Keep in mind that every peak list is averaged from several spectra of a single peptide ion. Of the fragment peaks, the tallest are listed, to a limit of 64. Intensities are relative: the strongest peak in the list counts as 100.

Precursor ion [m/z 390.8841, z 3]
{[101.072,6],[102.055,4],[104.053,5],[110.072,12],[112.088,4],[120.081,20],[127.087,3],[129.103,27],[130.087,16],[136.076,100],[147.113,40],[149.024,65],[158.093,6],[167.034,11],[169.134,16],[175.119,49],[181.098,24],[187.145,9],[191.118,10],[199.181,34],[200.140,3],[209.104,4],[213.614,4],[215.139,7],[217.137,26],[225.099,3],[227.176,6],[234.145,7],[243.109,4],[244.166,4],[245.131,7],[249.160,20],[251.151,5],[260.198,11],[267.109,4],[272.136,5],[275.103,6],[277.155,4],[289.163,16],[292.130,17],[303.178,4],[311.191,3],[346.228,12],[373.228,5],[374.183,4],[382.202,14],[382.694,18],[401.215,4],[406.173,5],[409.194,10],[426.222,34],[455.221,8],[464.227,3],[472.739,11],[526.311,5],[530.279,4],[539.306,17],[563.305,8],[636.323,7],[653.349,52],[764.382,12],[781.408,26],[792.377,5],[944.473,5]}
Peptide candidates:
1. ILYQNIHNR - firm
Modified residues: none
Order not fixed by the main ion series: none
Identified fragments: 175.119 y1, 289.163 y2, 426.222 y3, 213.614 y3^2, 539.306 y4, 653.349 y5, 781.408 y6, 944.473 y7, 472.739 y7^2, 227.176 b2, 158.093 y1-NH3, 272.136 y2-NH3, 409.194 y3-NH3, 636.323 y5-NH3, 764.382 y6-NH3, 382.694 y6-NH3^2, 464.227 y7-NH3^2, 199.181 a2, 243.109 internal QN, 249.160 internal LY-CO, 251.151 internal IH, 277.155 internal LY, 292.130 internal YQ, 406.173 internal YQN, 101.072 immonium Q, 110.072 immonium H, 112.088 immonium R-NH3, 136.076 immonium Y

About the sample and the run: The sample originates from Escherichia coli. Fragmentation technique: HCD.